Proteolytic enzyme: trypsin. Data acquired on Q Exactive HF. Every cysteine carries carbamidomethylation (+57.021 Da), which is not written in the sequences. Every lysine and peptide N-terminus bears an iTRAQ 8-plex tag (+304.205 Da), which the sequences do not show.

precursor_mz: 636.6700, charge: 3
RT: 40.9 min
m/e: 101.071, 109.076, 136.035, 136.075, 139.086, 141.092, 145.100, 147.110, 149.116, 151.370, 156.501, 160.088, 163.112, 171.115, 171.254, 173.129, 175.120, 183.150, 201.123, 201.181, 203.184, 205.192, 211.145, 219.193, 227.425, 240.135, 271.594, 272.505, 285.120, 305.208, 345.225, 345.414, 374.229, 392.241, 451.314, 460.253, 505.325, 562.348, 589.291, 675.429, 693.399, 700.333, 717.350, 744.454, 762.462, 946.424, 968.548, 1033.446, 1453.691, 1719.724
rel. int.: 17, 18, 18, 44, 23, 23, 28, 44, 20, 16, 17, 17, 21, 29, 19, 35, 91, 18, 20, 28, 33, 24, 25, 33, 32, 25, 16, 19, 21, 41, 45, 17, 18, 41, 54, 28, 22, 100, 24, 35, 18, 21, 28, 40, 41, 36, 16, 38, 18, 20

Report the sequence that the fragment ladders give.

The neutral mass is 1906.988 Da for the 3+ precursor at m/z 636.6700.

The y ladder begins at 19.018 (water plus a proton) and is read from the C-terminus:
y1 175.120: +156.102 = R
y3 345.225: +170.105 = maybe A + V, or G + L/I; order not shown
y4 460.253: +115.028 = D
y5 589.291: +129.038 = E
y6 717.350: +128.059 = Q
y? 946.424: +229.074 = maybe D + N; order not shown
y? 1033.446: +87.022 = S
From: last y ion; to: whole peptide (MH+); difference: 874.55 = unidentified residues

b ladder, starting at 1.007 for a proton, read from the N-terminus:
b1 392.241: +391.234 = S with the terminal +304.21
b2 505.325: +113.084 = L/I
b3 562.348: +57.023 = G
b4 675.429: +113.081 = L/I
b5 762.462: +87.033 = S

Given the precursor mass, the b ion at 762.462 and the y ion at 1033.446 break bonds that are 113.09 apart: L/I

Putting the steps together: SLGLSLS(229.074 Da)QED(170.105 Da)R. This is not a full sequence. L = Leu or Ile.

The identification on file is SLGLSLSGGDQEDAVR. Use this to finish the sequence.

- GGD: calculated 229.070, observed 229.074
- AV: calculated 170.106, observed 170.105
Total: 1906.990 Da calculated, 1906.988 Da from the precursor.

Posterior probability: 99%
Interpreted peaks:
562.348 → b_3
175.120 → y_1
345.225 → y_3
762.462 → b_5
392.241 → b_1
744.454 → b_5-H2O
1033.446 → y_10
946.424 → y_9
675.429 → b_4
460.253 → y_4
717.350 → y_6
589.291 → y_5
505.325 → b_2
700.333 → y_6-NH3
101.071 → imm Q